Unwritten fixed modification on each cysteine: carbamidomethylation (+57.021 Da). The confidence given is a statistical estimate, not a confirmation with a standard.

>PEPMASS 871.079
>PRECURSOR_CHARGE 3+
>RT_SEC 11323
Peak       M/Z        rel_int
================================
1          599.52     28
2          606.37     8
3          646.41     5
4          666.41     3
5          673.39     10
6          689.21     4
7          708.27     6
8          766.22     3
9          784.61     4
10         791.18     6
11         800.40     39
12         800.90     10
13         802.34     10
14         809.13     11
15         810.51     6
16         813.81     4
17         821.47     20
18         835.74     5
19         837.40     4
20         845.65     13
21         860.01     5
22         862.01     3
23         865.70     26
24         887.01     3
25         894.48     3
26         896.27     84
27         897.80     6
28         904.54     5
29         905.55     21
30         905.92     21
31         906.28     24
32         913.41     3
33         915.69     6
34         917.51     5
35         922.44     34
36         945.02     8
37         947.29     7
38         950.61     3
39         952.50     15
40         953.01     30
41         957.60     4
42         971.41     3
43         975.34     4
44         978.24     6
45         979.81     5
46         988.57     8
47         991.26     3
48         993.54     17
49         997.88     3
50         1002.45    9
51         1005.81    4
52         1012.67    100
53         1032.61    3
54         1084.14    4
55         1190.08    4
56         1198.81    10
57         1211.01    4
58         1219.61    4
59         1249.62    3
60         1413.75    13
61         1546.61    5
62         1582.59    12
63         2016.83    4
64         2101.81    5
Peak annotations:
- 606.37: y6
- 915.69: y9 +IPV
- 1012.67: y10 +P
- 1198.81: y11 +W
- 673.39: y12++ +F
- 845.65: y16++
- 896.27: y17++ +T
- 953.01: y18++ +L
- 708.27: b6
- 821.47: b7 +L
- 922.44: b8 +T
- 993.54: b9 +A
- 1413.75: b13
- 800.40: b14++ +W
- 905.55: b16++ +PI
- 784.61: y8-H2O
- 887.01: y17-H2O++
- 904.54: b8-H2O
- 945.02: b17-H2O++
- 894.48: a8
Ranked matches: {"GVCEDFLTADGTFWPIPVTLSASK": "90%"}
PTMs: only the fixed ones
Matched intensity: 58%
Bonds covered: 10 of 23
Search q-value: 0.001
Protein's organism: Desulfonema magnum
Order taken from the database: G1-F6, D10-T12, P17-V18, T19-K24

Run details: The analysed material came from Desulfonema magnum str. Montpellier. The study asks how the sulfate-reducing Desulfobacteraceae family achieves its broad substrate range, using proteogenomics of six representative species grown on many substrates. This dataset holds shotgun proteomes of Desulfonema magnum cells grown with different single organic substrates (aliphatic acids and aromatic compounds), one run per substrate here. Sample details: material: cells; medium: propionate; extract: whole-cell lysate, in-solution tryptic digest (shotgun). Protein digestion was performed with trypsin. The experiment used Bruker Daltonics amaZon series as its mass spectrometer. The fragment scans are low resolution (about ±0.5 m/z).